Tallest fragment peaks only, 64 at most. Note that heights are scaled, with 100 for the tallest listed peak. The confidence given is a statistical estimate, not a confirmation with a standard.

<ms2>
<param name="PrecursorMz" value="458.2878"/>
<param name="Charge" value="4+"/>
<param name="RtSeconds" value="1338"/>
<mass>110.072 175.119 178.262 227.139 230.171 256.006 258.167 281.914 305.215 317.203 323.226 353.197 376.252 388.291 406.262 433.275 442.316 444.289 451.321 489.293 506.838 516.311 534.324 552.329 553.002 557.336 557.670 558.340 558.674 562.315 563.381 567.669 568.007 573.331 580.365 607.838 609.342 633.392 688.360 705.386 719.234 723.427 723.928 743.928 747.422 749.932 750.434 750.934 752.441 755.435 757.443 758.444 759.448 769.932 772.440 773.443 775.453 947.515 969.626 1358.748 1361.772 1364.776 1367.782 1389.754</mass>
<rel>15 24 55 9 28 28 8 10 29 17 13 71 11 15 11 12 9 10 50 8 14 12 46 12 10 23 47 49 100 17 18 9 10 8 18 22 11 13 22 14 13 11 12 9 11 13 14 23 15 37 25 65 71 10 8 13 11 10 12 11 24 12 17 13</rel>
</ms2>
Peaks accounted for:
b3 2+ 353.197
y1 451.321
whole tag 305.215
b3-NH3 688.360
y4 2+ 563.381
y3 2+ 506.838
b3 705.386
b5 947.515
y2 2+ 442.316
b2-NH3 573.331
First choice: [TMTpro]-REDLEK[TMTpro]K[TMTpro], probability 99%
Chemical formula: C62[13C]21H143N15[15N]6O23; Theoretical neutral mass: 1829.1192 Da; Error: +1.6 ppm; Bonds covered: 4 of 6; Observed mass: 1829.122 Da; Residues the ladder does not order: R1-D3

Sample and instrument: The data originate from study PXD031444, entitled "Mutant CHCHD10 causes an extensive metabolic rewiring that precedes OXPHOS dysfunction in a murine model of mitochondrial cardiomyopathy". The sample was obtained from Mus musculus. Sample conditions: material: heart. Proteolysis: trypsin. MS/MS on Orbitrap Fusion Lumos, fragmentation by HCD.